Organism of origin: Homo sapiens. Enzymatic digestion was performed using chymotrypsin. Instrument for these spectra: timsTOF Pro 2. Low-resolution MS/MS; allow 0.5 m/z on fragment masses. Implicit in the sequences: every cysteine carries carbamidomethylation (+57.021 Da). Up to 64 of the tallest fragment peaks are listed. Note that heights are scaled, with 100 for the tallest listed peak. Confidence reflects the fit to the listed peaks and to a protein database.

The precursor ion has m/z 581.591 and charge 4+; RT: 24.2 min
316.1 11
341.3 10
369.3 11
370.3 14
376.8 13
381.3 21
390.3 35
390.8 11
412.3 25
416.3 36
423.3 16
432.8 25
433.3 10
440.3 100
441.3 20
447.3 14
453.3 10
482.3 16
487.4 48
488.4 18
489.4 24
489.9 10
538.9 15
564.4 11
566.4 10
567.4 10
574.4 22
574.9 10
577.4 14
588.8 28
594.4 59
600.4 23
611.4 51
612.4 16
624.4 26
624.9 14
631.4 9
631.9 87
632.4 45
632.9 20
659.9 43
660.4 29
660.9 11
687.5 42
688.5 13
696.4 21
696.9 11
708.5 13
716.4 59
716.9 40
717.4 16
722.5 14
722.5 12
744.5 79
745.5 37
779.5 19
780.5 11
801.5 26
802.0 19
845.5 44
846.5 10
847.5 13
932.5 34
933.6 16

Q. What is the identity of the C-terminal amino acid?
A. L/I, that is, leucine or isoleucine.

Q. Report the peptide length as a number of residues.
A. Its length is 23 residues.

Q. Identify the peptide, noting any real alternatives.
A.
  RIVAPGKGILAADESTGSIAKRL	firm

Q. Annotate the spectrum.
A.
- 341.3: a3
- 369.3: b3
- 390.3: b8²⁺
- 412.3: a4
- 416.3: y3
- 423.3: b4-NH3 or y8²⁺
- 440.3: b4
- 441.3: b4 iso1
- 487.4: y4
- 488.4: y4 iso1
- 538.9: b11²⁺
- 574.4: b12²⁺
- 588.8: y11²⁺
- 594.4: b6
- 600.4: y5
- 624.4: y12²⁺
- 631.9: b13²⁺
- 659.9: y13²⁺
- 687.5: y6
- 688.5: y6 iso1
- 696.4: b14²⁺
- 716.4: y14²⁺
- 722.5: b7
- 744.5: y7
- 745.5: y7 iso1
- 779.5: b8
- 780.5: b8 iso1
- 801.5: y16²⁺
- 845.5: y8
- 846.5: y8 iso1
- 932.5: y9
- 933.6: y9 iso1

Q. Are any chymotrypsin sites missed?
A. Number missed: 1, directly after L10.